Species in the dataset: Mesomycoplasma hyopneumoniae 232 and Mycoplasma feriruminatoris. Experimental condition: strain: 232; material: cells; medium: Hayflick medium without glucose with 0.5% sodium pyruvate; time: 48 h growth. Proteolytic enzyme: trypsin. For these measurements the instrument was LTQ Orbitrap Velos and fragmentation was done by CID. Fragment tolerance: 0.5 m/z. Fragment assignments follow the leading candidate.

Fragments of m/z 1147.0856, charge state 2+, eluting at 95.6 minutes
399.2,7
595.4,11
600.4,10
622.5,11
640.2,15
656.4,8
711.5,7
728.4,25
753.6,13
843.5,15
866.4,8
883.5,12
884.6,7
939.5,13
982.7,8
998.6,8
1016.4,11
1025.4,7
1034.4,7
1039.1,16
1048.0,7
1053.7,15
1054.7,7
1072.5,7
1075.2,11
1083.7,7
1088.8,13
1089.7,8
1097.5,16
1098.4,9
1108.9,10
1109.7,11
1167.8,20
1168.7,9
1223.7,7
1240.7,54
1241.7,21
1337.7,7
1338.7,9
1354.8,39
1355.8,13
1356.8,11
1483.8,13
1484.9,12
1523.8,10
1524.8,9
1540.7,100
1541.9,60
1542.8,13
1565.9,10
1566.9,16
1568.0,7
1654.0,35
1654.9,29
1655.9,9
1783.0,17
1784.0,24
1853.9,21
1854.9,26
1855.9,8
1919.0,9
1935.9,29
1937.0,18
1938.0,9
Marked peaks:
600.4 y5
728.4 y6
843.5 y7
1240.7 y10
1354.8 y11
1483.8 y12
1540.7 y13
1654.0 y14
1783.0 y15
1853.9 y16
753.6 b8
1053.7 b11
1167.8 b12
1565.9 b15
711.5 y6-17
1109.7 y9-17
1223.7 y10-17
1337.7 y11-17
1523.8 y13-17
622.5 b7-18
1919.0 b18-17
1935.9 b18 or y17-17
1054.7 b11 isotope
1168.7 b12 isotope
1241.7 y10 isotope
1355.8 y11 isotope
1484.9 y12 isotope
1524.8 y13-17 isotope
1541.9 y13 isotope
1654.9 y14 isotope
1854.9 y16 isotope
Rank 1: IGGLVAEIGENNPWDQELNPK
Est. probability: 0.90
PTMs: none; Precursor error: +7.9 ppm; Intensity explained: 66%; Bonds covered: 11 of 20; Protein: DUF31 domain-containing protein (mhp244, Q601F8); Protein positions: 77-97; Protein's organism: Mesomycoplasma hyopneumoniae; Observed mass: 2292.157 Da; Order not shown by the fragments: I1-V5, P13-W14, E17-K21